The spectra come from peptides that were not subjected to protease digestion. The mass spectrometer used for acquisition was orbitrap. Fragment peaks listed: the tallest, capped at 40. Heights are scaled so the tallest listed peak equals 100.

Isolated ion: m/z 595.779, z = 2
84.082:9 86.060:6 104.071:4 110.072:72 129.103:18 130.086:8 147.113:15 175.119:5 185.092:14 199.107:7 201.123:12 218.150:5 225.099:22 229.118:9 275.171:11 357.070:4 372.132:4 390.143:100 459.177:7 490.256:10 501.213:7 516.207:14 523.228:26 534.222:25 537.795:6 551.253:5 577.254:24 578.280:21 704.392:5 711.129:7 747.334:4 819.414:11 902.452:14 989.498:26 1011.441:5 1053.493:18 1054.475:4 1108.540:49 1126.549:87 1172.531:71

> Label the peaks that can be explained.
imm(K-NH3) at 84.082; imm(H) at 110.072; y1-H2O at 129.103; y1-NH3 at 130.086; y1 at 147.113; y2-NH3 at 201.123; y2 at 218.150; b2 at 225.099; y3 at 275.171; b3 at 372.132; y6 at 490.256; y8 at 704.392; y9 at 819.414; y10-CH4SO at 902.452; y11 at 1053.493

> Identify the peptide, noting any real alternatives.
HSM[Oxidation]DTLGSAGAK
Conf.: 0.99

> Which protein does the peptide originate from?
Acyl-CoA dehydrogenase family member 11 (ACAD11, Q709F0), residues 693 to 704.